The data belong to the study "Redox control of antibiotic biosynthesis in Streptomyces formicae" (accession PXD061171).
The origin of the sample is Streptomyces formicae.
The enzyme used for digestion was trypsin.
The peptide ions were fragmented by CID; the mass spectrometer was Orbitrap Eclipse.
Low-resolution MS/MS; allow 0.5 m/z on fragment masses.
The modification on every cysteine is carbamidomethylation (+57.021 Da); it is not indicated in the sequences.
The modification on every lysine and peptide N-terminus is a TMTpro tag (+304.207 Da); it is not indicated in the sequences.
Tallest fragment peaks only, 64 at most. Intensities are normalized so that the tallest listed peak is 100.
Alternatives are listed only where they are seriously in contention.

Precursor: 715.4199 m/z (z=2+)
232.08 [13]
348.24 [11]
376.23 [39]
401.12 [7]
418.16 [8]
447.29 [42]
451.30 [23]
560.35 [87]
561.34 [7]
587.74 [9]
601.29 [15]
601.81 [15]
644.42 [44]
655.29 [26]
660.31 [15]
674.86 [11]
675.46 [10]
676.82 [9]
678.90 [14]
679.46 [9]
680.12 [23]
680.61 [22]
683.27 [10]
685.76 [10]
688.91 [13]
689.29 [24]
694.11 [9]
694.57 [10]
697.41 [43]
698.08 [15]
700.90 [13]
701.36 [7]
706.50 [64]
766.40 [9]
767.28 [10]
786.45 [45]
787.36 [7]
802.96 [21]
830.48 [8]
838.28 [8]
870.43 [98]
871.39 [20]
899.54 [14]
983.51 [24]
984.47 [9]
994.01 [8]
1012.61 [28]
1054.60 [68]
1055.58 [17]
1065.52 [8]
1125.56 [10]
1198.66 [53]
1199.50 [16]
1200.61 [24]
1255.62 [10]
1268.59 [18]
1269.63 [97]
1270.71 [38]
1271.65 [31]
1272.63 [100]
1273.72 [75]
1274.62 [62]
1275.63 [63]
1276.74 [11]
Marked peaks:
m/z 232.08: y2
m/z 348.24: a1
m/z 376.23: b1
m/z 401.12: y4-NH3
m/z 418.16: y4
m/z 447.29: b2
m/z 560.35: b3
m/z 561.34: b3 isotope
m/z 644.42: y6
m/z 706.50: precursor-H2O++
m/z 786.45: b5
m/z 787.36: b5 isotope
m/z 870.43: y8
m/z 871.39: y8 isotope
m/z 899.54: b6
m/z 983.51: y9
m/z 984.47: y9 isotope
m/z 1012.61: b7
m/z 1054.60: y10
m/z 1055.58: y10 isotope
m/z 1198.66: b9
m/z 1199.50: b9 isotope
m/z 1255.62: b10
Ranked matches:
* AALPELLGEGR, high
Molecular formula: C57[13C]7H109N15[15N]2O19
Mass error: -0.6 ppm
Matched intensity: 43%
Bond coverage: 8 of 10
Protein: protein-serine/threonine phosphatase (KY5_5165c, A0A291QFE6)
Observed mass: 1428.825 Da